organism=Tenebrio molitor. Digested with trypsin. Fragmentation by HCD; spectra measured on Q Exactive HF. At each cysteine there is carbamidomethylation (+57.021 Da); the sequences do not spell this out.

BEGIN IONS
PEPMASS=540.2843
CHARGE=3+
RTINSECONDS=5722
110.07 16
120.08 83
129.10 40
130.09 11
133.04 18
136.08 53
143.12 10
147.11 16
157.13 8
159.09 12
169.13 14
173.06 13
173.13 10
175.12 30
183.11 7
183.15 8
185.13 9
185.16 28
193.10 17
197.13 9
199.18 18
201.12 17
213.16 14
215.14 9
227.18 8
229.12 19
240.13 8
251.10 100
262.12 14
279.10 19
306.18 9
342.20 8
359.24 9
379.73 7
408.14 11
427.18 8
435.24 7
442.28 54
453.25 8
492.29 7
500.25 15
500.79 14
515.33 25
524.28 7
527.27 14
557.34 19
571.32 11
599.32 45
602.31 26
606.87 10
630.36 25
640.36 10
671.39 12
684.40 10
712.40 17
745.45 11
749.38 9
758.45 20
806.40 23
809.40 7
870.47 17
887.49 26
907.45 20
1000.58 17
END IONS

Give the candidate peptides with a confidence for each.
DRDIVITGFCPLGR (prob. 99%)

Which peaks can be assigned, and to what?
[(120.08, "immonium F"), (133.04, "immonium C(cam)"), (175.12, "y1"), (442.28, "y4"), (500.25, "b4"), (571.32, "a5"), (599.32, "b5"), (602.31, "y5"), (684.40, "a6"), (712.40, "b6"), (749.38, "y6"), (806.40, "y7"), (870.47, "b8"), (907.45, "y8")]

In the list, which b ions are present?
b4, b5, b6 and b8.